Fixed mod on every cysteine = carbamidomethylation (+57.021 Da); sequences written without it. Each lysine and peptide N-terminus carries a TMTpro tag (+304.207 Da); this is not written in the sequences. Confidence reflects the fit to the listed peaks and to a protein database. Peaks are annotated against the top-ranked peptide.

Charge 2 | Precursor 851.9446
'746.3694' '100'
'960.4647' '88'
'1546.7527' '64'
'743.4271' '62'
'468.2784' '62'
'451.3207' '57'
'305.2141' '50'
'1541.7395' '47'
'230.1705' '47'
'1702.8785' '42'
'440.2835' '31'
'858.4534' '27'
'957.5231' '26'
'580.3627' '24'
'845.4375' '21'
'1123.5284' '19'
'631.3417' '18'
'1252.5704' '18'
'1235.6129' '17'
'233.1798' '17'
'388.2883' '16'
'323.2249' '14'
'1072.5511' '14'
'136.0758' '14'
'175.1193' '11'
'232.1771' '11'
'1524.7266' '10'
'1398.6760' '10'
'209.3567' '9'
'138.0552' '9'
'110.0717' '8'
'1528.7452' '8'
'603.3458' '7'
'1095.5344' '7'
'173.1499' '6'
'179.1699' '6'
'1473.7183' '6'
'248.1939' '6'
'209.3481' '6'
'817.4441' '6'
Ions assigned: [(136.0758, "immonium Y"), (305.2141, "intact tag"), (440.2835, "a1"), (451.3207, "y1"), (468.2784, "b1"), (580.3627, "y2"), (603.3458, "a2"), (631.3417, "b2"), (743.4271, "y3"), (746.3694, "b3"), (817.4441, "a4"), (845.4375, "b4"), (858.4534, "y4"), (957.5231, "y5"), (960.4647, "b5"), (1072.5511, "y6"), (1095.5344, "a6"), (1123.5284, "b6"), (1235.6129, "y7"), (1252.5704, "b7"), (1702.8785, "prec")]
Potential peptides:
* YYDVDYEK | 0.99
Mods: only the fixed ones; Precursor mass error: -0.0 ppm; Intensity explained: 69%; From protein: Protein disulfide-isomerase A3 (PDIA3, P30101); Location: 264-271; Species: Homo sapiens; Precursor neutral mass: 1701.875 Da

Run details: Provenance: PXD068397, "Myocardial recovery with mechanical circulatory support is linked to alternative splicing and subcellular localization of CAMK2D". Origin (species): Homo sapiens. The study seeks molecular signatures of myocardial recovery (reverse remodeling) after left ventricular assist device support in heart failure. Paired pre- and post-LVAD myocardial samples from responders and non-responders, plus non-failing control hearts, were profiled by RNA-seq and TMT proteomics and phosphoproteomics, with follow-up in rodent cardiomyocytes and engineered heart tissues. Digest: trypsin. Instrument = Q Exactive HF-X. These are deconvoluted peaks, so an ion of higher charge, the precursor included, can appear at its 1+ m/z.